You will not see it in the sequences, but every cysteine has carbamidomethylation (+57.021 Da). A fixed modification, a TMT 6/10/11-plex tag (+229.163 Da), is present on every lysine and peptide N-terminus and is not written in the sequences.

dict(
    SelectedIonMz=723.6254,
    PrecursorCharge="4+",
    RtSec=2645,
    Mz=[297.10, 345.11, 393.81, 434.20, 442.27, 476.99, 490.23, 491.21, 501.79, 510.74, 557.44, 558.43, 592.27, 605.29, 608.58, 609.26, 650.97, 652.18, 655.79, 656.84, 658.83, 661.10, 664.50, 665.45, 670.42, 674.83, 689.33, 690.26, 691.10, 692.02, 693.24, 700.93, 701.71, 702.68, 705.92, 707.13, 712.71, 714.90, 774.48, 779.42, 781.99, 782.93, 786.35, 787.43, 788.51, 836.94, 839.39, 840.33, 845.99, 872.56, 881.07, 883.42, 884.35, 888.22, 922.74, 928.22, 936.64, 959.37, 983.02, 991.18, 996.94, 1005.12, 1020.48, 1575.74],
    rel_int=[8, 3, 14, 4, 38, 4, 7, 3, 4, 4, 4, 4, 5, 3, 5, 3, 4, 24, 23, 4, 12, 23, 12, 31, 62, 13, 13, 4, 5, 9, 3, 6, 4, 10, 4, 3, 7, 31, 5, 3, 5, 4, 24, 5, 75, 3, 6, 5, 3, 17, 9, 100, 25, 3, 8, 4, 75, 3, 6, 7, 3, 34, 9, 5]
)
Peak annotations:
y5: 592.27
y6: 689.33
y6++: 345.11
y7: 786.35
y7++: 393.81
y8: 883.42
y8++: 442.27
y9: 1020.48
y9++: 510.74
y12++: 658.83
y14++: 781.99
b9++: 557.44
b11++: 665.45
b12++: 714.90
b13: 1575.74
b13++: 788.51
b14++: 836.94
b15++: 872.56
b16++: 936.64
b17++: 1005.12
b17+++: 670.42
b18+++: 702.68
y16-H2O++: 881.07
b12-H2O++: 705.92
b17-H2O+++: 664.50
y6 13C: 690.26
y7 13C: 787.43
y8 13C: 884.35
Likeliest peptide: RPGQVTGTSSEVFPAQHPPPSGICR [0.99]
Modifications: only the fixed ones
Explained intensity: 73%
Bond coverage: 11 of 24
Residues whose order the peaks leave open: R1-S9, S10-E11, S21-R25

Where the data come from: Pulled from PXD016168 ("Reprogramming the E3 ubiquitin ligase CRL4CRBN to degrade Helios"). The biological source of the sample is Homo sapiens. Sample details: run type: fraction series; strain: Jurkat; material: cells; health: T-cell acute lymphoblastic leukemia cell line; time: 4 hours; tmt channels: vehicle (DMSO) x3, ALV1 1 µM, ALV2 1 µM; fraction: 5. The peptides result from digestion with trypsin. Acquisition: CID on Orbitrap Fusion Lumos. Low-resolution MS/MS; allow 0.5 m/z on fragment masses.